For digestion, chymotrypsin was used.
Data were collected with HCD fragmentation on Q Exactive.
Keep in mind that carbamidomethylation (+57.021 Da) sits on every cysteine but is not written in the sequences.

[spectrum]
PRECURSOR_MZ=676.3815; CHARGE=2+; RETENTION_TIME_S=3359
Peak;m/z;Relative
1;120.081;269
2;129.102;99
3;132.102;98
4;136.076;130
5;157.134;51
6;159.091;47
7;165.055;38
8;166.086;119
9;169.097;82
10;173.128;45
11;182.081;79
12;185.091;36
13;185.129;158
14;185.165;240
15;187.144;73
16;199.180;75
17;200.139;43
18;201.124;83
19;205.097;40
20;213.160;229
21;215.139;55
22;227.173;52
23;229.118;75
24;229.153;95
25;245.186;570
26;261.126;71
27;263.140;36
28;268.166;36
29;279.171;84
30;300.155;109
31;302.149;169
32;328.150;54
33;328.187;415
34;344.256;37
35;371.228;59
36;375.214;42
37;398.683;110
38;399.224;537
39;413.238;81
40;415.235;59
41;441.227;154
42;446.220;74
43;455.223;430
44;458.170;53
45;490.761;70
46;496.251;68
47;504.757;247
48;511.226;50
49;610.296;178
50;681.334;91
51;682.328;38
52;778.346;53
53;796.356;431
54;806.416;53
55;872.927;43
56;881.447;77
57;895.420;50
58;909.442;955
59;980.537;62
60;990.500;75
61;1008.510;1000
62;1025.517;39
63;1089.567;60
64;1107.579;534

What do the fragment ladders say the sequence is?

The 2+ precursor at m/z 676.3815 corresponds to a neutral mass of 1350.748 Da.

y series, read from the C-terminus, starting from water plus a proton (19.018):
y1 132.102: +113.084 = L/I
y2 245.186: +113.084 = L/I
y3 344.256: +99.070 = V
The gap from the last y ion to the whole peptide (MH+) is 1007.50, which corresponds to residues left unassigned

The b-ion series, read from the N-terminus, with a start of 1.007 (one proton):
b ion 511.226: +510.219 = residues left unassigned
b ion 610.296: +99.070 = V
b ion 681.334: +71.038 = A
b ion 796.356: +115.022 = D
b ion 909.442: +113.086 = L/I
b ion 1008.510: +99.068 = V
b ion 1107.579: +99.069 = V
What remains between the final b ion and the whole peptide (MH+, less water)? 226.17 = a gap consistent with L/I + L/I

That gives {510.219}VADLVVLL; these steps do not settle the rest. Leu and Ile weigh the same, so both are written L.

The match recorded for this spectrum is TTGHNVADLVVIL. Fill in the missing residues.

510.219 Da is TTGHN, whose residues add up to 510.219.
Its calculated mass is 1350.751 Da, and the precursor gives 1350.748.

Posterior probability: 0.99
Assignments:
y1: 132.102
y2: 245.186
y3: 344.256
b5: 511.226
b6: 610.296
b7: 681.334
b8: 796.356
b8++: 398.683
b9: 909.442
b9++: 455.223
b10: 1008.510
b10++: 504.757
b11: 1107.579
y2-H2O: 227.173
b2-H2O: 185.091
b8-H2O: 778.346
b9-H2O++: 446.220
b10-H2O: 990.500
b11-H2O: 1089.567
a9: 881.447
int LV-CO: 185.165
int DL-CO: 201.124
int LV: 213.160
int DL: 229.118
int ADL: 300.155
int DLV: 328.187
int VADL: 399.224